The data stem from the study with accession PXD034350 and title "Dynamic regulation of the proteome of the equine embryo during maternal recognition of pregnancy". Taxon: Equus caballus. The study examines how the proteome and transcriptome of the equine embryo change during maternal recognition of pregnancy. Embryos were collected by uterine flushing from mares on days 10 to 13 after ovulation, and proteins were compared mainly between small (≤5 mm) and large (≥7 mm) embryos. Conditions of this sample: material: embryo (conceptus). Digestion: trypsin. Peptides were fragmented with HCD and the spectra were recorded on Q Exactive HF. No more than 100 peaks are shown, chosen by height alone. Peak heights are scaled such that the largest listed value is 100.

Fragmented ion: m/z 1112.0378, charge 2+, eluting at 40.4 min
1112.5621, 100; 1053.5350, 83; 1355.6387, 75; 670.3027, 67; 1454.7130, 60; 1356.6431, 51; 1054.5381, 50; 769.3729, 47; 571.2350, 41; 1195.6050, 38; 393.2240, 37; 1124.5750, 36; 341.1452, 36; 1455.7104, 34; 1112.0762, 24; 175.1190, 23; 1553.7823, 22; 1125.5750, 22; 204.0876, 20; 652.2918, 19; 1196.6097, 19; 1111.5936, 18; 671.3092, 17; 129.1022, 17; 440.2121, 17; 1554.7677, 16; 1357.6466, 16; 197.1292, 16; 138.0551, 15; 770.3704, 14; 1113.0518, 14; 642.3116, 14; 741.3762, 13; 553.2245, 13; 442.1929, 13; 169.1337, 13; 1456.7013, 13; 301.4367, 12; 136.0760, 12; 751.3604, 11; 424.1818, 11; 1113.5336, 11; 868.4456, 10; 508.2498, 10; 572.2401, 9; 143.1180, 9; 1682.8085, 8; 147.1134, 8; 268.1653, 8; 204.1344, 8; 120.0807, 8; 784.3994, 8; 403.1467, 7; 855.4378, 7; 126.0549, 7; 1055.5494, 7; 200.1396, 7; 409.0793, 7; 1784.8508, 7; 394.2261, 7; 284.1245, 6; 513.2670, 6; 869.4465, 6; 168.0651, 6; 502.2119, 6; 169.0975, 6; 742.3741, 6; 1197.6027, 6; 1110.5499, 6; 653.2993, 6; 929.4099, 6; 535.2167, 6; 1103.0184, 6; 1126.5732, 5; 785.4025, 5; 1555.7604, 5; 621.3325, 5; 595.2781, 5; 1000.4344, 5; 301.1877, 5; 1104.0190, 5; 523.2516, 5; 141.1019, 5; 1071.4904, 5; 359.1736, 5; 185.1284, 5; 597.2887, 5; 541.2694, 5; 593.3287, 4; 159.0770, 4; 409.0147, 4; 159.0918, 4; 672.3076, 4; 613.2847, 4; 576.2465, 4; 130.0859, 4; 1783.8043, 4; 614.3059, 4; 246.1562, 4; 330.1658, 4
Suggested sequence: VPAD[Carbamidomethyl]TEVVC[Carbamidomethyl]AAPTAYIDFAR
Conf.: 0.90
Modifications: carbamidomethylation on D4 and carbamidomethylation on C9 | Calculated monoisotopic mass: 2222.0678 Da | Precursor mass error: -3.0 ppm | Explained intensity: 72% | From protein: Triosephosphate isomerase (TPI1, F6TZS9) | Position in protein: 71-90 | Organism: Equus caballus | Measured neutral mass: 2222.061 Da
Peak identities: y(1) 175.1190; y(2) 246.1562; y(3) 393.2240; y(4) 508.2498; y(5) 621.3325; y(6) 784.3994; y(7) 855.4378; y(9) 1053.5350; y(10) 1124.5750; y(11) 1195.6050; y(12) 1355.6387; y(13) 1454.7130; y(14) 1553.7823; y(15) 1682.8085; b(2) 197.1292; b(3) 268.1653; b(4) 440.2121; b(5) 541.2694; b(6) 670.3027; b(7) 769.3729; b(8) 868.4456; b(5)-18 523.2516; b(6)-18 652.2918; b(7)-18 751.3604; a(2) 169.1337; a(5) 513.2670; a(6) 642.3116; a(7) 741.3762; internal PA-28 141.1019; internal PA 169.0975; internal TEV 330.1658; internal PAD[Carbamidomethyl] 341.1452; internal VVC[Carbamidomethyl] 359.1736; internal D[Carbamidomethyl]TE 403.1467; internal PAD[Carbamidomethyl]T 442.1929; internal D[Carbamidomethyl]TEV 502.2119; internal PAD[Carbamidomethyl]TE 571.2350; F immonium 120.0807; Y immonium 136.0760; y(3) M+1 394.2261; internal PAD[Carbamidomethyl]TE M+1 572.2401; b(6)-18 M+1 653.2993; b(6) M+1 671.3092; b(6) M+2 672.3076; a(7) M+1 742.3741; b(7) M+1 770.3704; y(6) M+1 785.4025; b(8) M+1 869.4465; y(9) M+1 1054.5381; y(9) M+2 1055.5494; y(10) M+1 1125.5750; y(10) M+2 1126.5732; y(11) M+1 1196.6097; y(11) M+2 1197.6027; y(12) M+1 1356.6431; y(12) M+2 1357.6466; y(13) M+1 1455.7104; y(13) M+2 1456.7013